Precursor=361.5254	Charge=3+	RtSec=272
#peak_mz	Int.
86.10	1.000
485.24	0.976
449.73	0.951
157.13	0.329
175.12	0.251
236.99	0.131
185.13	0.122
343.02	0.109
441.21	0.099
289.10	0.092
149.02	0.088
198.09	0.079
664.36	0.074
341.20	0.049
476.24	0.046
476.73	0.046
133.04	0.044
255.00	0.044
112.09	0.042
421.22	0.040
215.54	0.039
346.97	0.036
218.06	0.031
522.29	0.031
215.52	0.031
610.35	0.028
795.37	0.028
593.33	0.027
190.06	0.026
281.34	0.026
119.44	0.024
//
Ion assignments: 86.10 immonium L/I, 112.09 immonium R-17, 133.04 immonium C(cam), 157.13 a2, 175.12 y1, 185.13 b2, 190.06 int(GC(cam)-28), 218.06 int(GC(cam)), 289.10 int(AGC(cam)), 341.20 y6^2, 421.22 y7^2, 441.21 y8-17^2, 449.73 y8^2, 476.73 y9-17^2, 485.24 y9^2, 522.29 y4-17, 593.33 y5-17, 610.35 y5, 664.36 y6-17
Candidate peptides: {"LAGC(cam)AAAHRR": "confident, 99%"}
Modified residues: carbamidomethylation on C4
Chemical formula: C43H75N19O12S
Precursor error: -1.8 ppm
Intensity explained: 86%
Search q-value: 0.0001
Protein: Mycothiol-dependent maleylpyruvate isomerase metal-binding domain-containing protein (FRAAL6831, Q0RAT6)
Residues: 38-47
Protein's organism: Frankia alni
Precursor neutral mass: 1081.554 Da
Order not shown by the fragments: A6-R9

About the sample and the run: Taxonomy: Frankia alni ACN14a. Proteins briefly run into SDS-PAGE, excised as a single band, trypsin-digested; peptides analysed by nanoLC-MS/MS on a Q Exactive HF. The protease here was trypsin.